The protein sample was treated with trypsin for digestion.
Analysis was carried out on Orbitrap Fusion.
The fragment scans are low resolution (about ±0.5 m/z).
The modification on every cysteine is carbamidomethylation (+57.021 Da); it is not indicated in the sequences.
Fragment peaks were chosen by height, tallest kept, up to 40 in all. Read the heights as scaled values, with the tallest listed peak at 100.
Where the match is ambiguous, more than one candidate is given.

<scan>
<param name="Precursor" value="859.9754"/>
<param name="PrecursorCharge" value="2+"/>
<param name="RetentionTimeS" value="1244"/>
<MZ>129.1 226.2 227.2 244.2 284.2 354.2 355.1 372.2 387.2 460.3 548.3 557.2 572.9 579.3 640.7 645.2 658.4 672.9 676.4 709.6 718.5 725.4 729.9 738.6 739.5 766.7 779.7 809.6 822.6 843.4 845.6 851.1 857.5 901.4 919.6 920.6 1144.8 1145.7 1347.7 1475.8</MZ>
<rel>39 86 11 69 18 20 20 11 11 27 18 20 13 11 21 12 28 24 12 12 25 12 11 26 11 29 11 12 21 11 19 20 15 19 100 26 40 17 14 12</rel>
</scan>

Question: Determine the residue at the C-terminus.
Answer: Residue: lysine (K).

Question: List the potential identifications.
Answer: TSLSGEPKPPPQKQPK, 99%

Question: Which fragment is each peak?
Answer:
129.1,y1-H2O
226.2,y2-H2O
244.2,y2
284.2,b3-H2O
354.2,y3-H2O
372.2,y3
460.3,y8++
557.2,b6-H2O
572.9,y10++
709.6,y13++
725.4,y6
738.6,b14++
809.6,y15++
822.6,y7
851.1,precursor-H2O++
919.6,y8
920.6,y8 isotope
1144.8,y10
1145.7,y10 isotope
1347.7,b13
1475.8,b14

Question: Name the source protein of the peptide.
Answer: MaoC-like dehydratase (MSMEI_0364, I7F5F7), residues 156 to 171.

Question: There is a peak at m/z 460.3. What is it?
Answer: Peak m/z 460.3 -> y8++: the last 8 residues (PPPQKQPK), charge 2+.

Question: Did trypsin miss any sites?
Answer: 1, C-terminal to K13.